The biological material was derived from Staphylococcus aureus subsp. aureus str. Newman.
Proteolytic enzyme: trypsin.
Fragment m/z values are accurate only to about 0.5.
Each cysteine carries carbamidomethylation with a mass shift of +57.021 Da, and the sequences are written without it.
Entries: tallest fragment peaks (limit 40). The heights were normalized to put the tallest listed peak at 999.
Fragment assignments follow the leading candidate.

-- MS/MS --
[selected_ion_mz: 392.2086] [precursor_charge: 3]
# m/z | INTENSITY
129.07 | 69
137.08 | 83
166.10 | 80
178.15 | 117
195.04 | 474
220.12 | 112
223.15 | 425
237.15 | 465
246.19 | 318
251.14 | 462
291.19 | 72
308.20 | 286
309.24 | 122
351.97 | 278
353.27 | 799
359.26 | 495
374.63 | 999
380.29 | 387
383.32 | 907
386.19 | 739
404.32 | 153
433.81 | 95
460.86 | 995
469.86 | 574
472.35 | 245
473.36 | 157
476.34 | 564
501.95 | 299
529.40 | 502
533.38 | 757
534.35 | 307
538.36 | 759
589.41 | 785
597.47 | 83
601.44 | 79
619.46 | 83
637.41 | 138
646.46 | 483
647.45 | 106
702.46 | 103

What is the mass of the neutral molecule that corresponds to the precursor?
Neutral mass: 1173.604 Da; formula: (m/z − 1.00728) × 3.

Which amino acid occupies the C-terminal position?
Lysine (K)

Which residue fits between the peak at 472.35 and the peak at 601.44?
It works out to 129.09, which fits glutamate (E) (residue mass 129.04).

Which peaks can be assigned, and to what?
472.35 (y4), 601.44 (y5), 702.46 (y6), 351.97 (y6^2+), 469.86 (y8^2+), 538.36 (y9^2+), 433.81 (b7^2+), 137.08 (y1-18), 291.19 (y3-18), 501.95 (b9-18^2+), 308.20 (a3), 237.15 (b2 or b4^2+)

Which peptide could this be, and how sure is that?
VHVHTEYPGK[+8.0142]
Est. probability: 99%

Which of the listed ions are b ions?
b7.

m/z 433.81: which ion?
You are looking at b7^2+ at m/z 433.81, which corresponds to the first 7 residues (VHVHTEY), charge 2+.

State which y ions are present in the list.
y4, y5, y6, y8 and y9.